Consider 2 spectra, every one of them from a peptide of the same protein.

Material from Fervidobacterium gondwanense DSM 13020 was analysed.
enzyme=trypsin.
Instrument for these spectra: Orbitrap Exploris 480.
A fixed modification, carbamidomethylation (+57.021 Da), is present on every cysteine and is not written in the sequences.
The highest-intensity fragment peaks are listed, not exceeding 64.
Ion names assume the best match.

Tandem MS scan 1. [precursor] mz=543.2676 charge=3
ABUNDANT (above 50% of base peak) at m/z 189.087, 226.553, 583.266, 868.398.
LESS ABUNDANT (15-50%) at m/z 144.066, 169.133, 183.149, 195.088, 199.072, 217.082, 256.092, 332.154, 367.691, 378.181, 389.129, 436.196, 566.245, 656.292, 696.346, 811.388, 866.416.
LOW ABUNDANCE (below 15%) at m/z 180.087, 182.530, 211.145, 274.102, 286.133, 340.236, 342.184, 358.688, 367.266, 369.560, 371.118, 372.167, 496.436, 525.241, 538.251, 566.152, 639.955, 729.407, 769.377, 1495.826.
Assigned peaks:
ion	m/z
y3	378.18
y4	525.24
y5	656.29
y6	769.38
y7	866.42
b2	195.09
b5	566.25
b6++	332.15
a5	538.25
int PIM	342.18
int HSF	372.17
ID: GHSFHPVPIMFCAK (high)
Probable second peptide in the scan: DTGDIFCTR [z=2] - b2 217.08, b3 274.10, b4 389.13, y3 436.20, y4 583.27, y5 696.35, y7 868.40

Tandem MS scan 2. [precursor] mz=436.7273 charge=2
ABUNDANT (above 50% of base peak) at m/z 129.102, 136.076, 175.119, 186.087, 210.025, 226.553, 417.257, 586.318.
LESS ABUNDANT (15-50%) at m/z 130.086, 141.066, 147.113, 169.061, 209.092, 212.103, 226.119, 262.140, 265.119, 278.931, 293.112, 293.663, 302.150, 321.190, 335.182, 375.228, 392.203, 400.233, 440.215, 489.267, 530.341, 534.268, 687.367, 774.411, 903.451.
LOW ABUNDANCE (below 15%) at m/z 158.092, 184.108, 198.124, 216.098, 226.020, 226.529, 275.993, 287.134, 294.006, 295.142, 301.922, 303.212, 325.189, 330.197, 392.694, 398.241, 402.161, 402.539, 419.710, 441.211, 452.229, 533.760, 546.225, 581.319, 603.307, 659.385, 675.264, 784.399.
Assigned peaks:
ion	m/z
y1	147.11
y2	262.14
y3	375.23
y4	489.27
y5	586.32
y5++	293.66
y6	687.37
b2	186.09
b3	287.13
y1-H2O	129.10
y1-NH3	130.09
y6-H2O++	335.18
y7-H2O++	392.20
y7-NH3++	392.69
b2-NH3	169.06
a2	158.09
int PNL	325.19
int PNLD	440.22
ID: ANTPNLDK (high)
Probable second peptide in the scan: NKYEDEINKR [z=3] - y1 175.12, y2 303.21, y3 417.26, y4 530.34, y5 659.39, y6 774.41, y7 903.45

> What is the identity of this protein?
Probable 2,3-bisphosphoglycerate-independent phosphoglycerate mutase (apgM, A0A1M7T5P0).

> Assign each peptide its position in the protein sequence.
ANTPNLDK (43-50), GHSFHPVPIMFCAK (346-359).

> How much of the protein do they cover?
Residues covered: 22; residues in the protein: 403; coverage: 5%.